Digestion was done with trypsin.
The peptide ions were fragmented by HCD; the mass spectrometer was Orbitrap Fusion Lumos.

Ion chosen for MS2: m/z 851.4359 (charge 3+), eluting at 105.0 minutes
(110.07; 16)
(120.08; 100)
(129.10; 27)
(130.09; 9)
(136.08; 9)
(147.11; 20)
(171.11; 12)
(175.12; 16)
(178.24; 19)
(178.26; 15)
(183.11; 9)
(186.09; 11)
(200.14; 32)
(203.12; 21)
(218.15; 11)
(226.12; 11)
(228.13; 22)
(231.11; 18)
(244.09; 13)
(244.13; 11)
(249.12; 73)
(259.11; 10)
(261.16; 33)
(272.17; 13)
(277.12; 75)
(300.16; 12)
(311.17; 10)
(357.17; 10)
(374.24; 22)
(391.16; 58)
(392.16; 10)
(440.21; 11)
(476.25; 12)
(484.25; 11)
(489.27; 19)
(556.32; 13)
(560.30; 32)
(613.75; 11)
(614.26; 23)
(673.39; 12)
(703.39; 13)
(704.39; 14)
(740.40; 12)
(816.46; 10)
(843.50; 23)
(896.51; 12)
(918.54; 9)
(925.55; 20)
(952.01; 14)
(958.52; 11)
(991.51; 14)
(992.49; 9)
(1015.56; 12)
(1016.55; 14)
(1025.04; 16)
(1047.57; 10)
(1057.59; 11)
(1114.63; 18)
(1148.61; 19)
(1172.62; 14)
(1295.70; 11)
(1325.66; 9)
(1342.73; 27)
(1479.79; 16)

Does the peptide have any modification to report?
No, there is none to report.

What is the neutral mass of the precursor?
2551.286 Da, i.e. (m/z − 1.00728) × 3.

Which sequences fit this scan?
FENIEQGALAHGIDVDGLIADLNK, probability 0.99

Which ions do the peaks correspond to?
110.07 -> imm H, 120.08 -> imm F, 129.10 -> y1-H2O, 130.09 -> y1-NH3, 147.11 -> y1, 171.11 -> internal GI, 200.14 -> internal NI-CO, 228.13 -> internal NI, 244.09 -> internal EN, 244.13 -> y2-NH3, 249.12 -> a2, 259.11 -> b2-H2O, 261.16 -> y2, 277.12 -> b2, 300.16 -> internal IAD, 374.24 -> y3, 391.16 -> b3, 489.27 -> y4, 560.30 -> y5, 673.39 -> y6, 740.40 -> y14(2+), 843.50 -> y8, 952.01 -> y19-NH3(2+), 958.52 -> y9, 1025.04 -> y20(2+), 1057.59 -> y10, 1172.62 -> y11, 1342.73 -> y13, 1479.79 -> y14

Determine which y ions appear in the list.
y1, y2, y3, y4, y5, y6, y8, y9, y10, y11, y13, y14 and y20.

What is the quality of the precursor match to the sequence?
Theoretical m/z = 851.4379, thus error = -2.3 ppm.

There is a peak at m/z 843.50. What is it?
m/z 843.50 is due to y8, that is, the last 8 residues (GLIADLNK), charge 1+.

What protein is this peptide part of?
DUF1858 domain-containing protein (Moth_2496, Q2RFL1), residues 39 to 62.